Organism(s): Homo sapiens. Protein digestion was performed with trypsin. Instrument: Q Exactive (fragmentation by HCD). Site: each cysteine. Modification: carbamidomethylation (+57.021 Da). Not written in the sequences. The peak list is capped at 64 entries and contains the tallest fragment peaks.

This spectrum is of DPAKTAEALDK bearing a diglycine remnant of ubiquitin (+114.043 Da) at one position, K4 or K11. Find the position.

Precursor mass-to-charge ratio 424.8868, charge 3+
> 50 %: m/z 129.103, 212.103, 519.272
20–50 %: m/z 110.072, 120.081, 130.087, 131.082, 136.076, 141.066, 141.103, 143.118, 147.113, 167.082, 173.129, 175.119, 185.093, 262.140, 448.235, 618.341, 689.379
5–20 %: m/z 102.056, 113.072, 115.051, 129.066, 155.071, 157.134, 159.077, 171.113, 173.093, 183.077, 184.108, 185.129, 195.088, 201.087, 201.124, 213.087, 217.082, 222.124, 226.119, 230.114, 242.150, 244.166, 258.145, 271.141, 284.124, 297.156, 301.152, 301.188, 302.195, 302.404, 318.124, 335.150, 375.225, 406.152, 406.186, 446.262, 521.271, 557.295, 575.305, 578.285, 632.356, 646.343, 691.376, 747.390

Supporting ion data: y1 at 147.113, y2 at 262.140 and y4 at 446.262. Fit: K4, not K11. The answer is K4, corresponding to DPAK(+114.04)TAEALDK.

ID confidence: 99%
Fragment matches: 147.113: y1; 262.140: y2; 375.225: y3; 446.262: y4; 575.305: y5; 646.343: y6; 747.390: y7; 213.087: b2; 284.124: b3; 129.103: y1-H2O; 130.087: y1-NH3; 557.295: y5-H2O; 185.093: a2; 102.056: imm. E
Probable co-eluting peptide: GTAVAICR (2+), giving 159.077: b2; 175.119: y1; 230.114: b3; 335.150: y2; 448.235: y3; 519.272: y4; 618.341: y5; 689.379: y6